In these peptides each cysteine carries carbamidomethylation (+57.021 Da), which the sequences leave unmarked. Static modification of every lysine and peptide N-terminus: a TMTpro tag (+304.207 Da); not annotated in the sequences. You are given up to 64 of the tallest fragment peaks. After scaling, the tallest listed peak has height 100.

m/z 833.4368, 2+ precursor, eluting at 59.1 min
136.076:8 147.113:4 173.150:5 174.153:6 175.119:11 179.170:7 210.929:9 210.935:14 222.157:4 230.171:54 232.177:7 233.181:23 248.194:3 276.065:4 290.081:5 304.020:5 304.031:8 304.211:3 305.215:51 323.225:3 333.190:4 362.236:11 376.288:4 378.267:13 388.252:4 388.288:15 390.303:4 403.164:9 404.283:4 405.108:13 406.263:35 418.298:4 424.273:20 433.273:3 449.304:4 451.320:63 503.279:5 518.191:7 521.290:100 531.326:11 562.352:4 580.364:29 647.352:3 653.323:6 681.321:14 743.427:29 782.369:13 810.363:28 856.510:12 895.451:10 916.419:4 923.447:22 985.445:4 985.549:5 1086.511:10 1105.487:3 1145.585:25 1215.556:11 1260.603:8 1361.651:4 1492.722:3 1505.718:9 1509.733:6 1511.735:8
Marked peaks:
- 136.076: Imm-Y
- 276.065: internal N(+0.98)C
- 290.081: internal CE
- 305.215: cleaved tag
- 378.267: a1
- 403.164: internal CEL
- 405.108: internal N(+0.98)CE
- 406.263: b1
- 451.320: y1
- 503.279: b2-H2O
- 518.191: internal N(+0.98)CEL
- 521.290: b2
- 562.352: y2-H2O
- 580.364: y2
- 653.323: a3
- 681.321: b3
- 743.427: y3
- 782.369: a4
- 810.363: b4
- 856.510: y4
- 895.451: a5
- 923.447: b5
- 985.549: y5
- 1086.511: b6
- 1145.585: y6
- 1215.556: b7
- 1260.603: y7
Likeliest peptide: TN(+0.98)CELYEK (confidence 99%)
Modifications: deamidation on N2; Theoretical neutral mass: 1664.8577 Da; Error: +0.8 ppm; Bonds covered: 7 of 7; From protein: Albumin (Alb, P02770); Organism: Rattus norvegicus; Residues whose order the peaks leave open: none

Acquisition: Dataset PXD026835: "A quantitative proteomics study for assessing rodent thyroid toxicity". Species sampled: Rattus norvegicus. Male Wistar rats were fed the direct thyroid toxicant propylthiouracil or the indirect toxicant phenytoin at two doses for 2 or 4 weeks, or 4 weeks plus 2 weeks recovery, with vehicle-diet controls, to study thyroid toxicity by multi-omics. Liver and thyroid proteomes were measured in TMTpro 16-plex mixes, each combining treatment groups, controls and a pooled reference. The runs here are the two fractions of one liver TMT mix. Experimental condition: strain: Wistar (RjHan:WI), male; material: liver; fraction: 1. Enzyme: trypsin. Spectra from Q Exactive HF, fragmentation method HCD.